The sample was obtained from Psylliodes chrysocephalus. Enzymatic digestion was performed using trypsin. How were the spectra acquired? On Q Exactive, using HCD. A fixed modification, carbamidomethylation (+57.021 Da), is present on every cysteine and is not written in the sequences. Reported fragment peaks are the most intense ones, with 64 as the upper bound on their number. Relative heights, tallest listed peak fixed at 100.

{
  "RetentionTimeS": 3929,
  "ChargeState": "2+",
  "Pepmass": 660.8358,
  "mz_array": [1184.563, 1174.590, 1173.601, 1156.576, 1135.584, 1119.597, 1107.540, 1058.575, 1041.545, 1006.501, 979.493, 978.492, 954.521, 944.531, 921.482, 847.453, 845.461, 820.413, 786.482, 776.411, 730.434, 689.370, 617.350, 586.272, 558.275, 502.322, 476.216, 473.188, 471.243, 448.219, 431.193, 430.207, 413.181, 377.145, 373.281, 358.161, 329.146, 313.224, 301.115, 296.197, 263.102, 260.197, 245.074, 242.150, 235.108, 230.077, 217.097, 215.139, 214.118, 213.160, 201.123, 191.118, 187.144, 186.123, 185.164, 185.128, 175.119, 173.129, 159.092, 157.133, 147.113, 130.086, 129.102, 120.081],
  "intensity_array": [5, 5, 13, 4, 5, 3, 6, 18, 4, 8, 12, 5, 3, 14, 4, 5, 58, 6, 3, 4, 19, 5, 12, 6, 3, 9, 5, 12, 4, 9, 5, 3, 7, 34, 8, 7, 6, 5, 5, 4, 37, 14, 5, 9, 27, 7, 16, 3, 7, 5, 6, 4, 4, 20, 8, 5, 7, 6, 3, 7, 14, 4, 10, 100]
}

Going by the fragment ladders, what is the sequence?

The precursor has m/z 660.8358 and charge 2+, which gives a neutral mass of 1319.657 Da.

The y series goes from the C-terminus, and its starting value is water plus a proton (19.018):
y1 147.113: +128.095 = K
y2 260.197: +113.084 = L/I
y3 373.281: +113.084 = L/I
y4 502.322: +129.041 = E
y5 617.350: +115.028 = D
y6 730.434: +113.084 = L/I
y7 845.461: +115.027 = D
y8 944.531: +99.070 = V
y9 1058.575: +114.044 = N
y10 1173.601: +115.026 = D
From: last y ion; to: whole peptide (MH+); difference: 147.06 = F

b ladder as read from the N-terminus, with a proton (1.007) as the base:
b2 263.102: +262.095 = possibly D + F, or M + M
b3 377.145: +114.043 = N
b4 476.216: +99.071 = V

The matched peptide is FDNVDLDEILK, calculated mass 1319.661 Da. The ladders do not distinguish L from I.

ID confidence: 99%
Assigned peaks:
120.08,imm F
129.10,y1-H2O
130.09,y1-NH3
147.11,y1
186.12,internal NV-CO
214.12,internal NV
230.08,internal DN
235.11,a2
260.20,y2
263.10,b2
329.15,internal DNV
358.16,internal LDE
373.28,y3
377.15,b3
448.22,a4
471.24,internal LDEI
473.19,internal DLDE
476.22,b4
502.32,y4
617.35,y5
730.43,y6
845.46,y7
944.53,y8
1041.55,y9-NH3
1058.58,y9
1156.58,y10-NH3
1173.60,y10